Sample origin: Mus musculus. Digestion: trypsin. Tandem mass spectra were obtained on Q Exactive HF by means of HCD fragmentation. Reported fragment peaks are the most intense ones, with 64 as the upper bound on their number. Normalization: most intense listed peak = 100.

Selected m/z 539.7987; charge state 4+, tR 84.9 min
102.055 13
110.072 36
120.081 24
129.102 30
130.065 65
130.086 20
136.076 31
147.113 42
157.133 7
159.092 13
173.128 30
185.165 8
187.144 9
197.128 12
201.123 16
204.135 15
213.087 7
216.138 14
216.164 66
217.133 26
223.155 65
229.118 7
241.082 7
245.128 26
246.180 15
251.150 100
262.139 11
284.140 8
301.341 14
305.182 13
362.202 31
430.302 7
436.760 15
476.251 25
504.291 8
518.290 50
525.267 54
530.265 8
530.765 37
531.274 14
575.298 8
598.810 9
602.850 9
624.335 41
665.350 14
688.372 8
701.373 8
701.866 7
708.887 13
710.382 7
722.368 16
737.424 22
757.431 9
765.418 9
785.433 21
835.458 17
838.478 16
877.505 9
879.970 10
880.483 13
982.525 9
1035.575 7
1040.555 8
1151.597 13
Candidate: HLPPRTIGYPWTLVYGTGK, probability 0.99
Chemical formula: C103H154N26O25; Monoisotopic mass: 2155.1578 Da; Error: +3.6 ppm; Matched intensity: 50%; Bonds covered: 12 of 18; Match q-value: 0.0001; From protein: Oxidation resistance protein 1 (Oxr1, Q4KMM3); Position in protein: 718-736; Species: Mus musculus
Annotated peaks:
m/z 110.07: Imm-H
m/z 129.10: y1-H2O
m/z 130.09: y1-NH3
m/z 136.08: Imm-Y
m/z 147.11: y1
m/z 159.09: Imm-W
m/z 201.12: b5^3
m/z 204.14: y2
m/z 223.16: a2
m/z 251.15: b2
m/z 284.14: int(PW)
m/z 305.18: y3
m/z 362.20: y4
m/z 436.76: b8^2
m/z 518.29: b9^2
m/z 525.27: y5
m/z 624.34: y6
m/z 701.37: b12-H2O^2
m/z 701.87: b12-NH3^2
m/z 710.38: b12^2
m/z 737.42: y7
m/z 838.48: y8
m/z 1035.58: b9